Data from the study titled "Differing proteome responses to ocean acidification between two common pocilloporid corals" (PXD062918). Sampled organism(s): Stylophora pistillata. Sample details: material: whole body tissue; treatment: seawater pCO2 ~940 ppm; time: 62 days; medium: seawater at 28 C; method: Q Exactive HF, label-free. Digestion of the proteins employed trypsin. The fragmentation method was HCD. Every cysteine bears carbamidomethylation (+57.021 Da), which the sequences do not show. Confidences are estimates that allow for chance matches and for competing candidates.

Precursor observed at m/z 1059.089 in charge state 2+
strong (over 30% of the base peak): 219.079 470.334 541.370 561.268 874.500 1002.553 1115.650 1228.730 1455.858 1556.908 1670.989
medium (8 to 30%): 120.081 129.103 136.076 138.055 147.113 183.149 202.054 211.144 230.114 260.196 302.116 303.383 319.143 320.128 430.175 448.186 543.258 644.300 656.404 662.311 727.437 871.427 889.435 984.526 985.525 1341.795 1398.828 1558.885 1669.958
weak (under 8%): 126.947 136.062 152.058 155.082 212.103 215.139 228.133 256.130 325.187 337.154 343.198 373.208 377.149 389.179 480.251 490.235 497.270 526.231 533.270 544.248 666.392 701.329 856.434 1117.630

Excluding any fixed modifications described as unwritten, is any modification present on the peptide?
Yes, the peptide has oxidation on M2.

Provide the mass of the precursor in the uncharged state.
(m/z − 1.00728) × 2 = 2116.163 Da.

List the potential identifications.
{"AM[Oxidation]TQLTGGLLLQFADAPLLK": 0.99}

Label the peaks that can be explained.
imm. F 120.08; y1-H2O 129.10; y1 147.11; b2-CH4SO 155.08; int PL-CO 183.15; int PL 211.14; int TQ-H2O 212.10; int LT 215.14; b2 219.08; int GGL 228.13; int TQ 230.11; b3-CH4SO 256.13; y2 260.20; b3-H2O 302.12; b3 320.13; int TQL-H2O 325.19; int TQL 343.20; int M[Oxidation]TQ 377.15; b4-H2O 430.18; b4 448.19; y4 470.33; int M[Oxidation]TQL 490.24; b5-CH4SO 497.27; y5 541.37; b5-H2O 543.26; b5-NH3 544.25; b5 561.27; b6-H2O 644.30; y6 656.40; b6 662.31; b7-H2O 701.33; y7 727.44; b9-H2O 871.43; y8 874.50; b9 889.44; b10-H2O 984.53; y9-NH3 985.53; y9 1002.55; y10 1115.65; y11 1228.73; y12 1341.80; y13 1398.83; y14 1455.86; y15 1556.91; y16 1669.96

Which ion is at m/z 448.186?
The signal at m/z 448.186 is annotated b4: the first 4 residues (AMTQ), charge 1+.

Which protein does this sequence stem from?
glutamate carboxypeptidase II (Naalad2, A0A2B4SRB4), residues 572 to 591.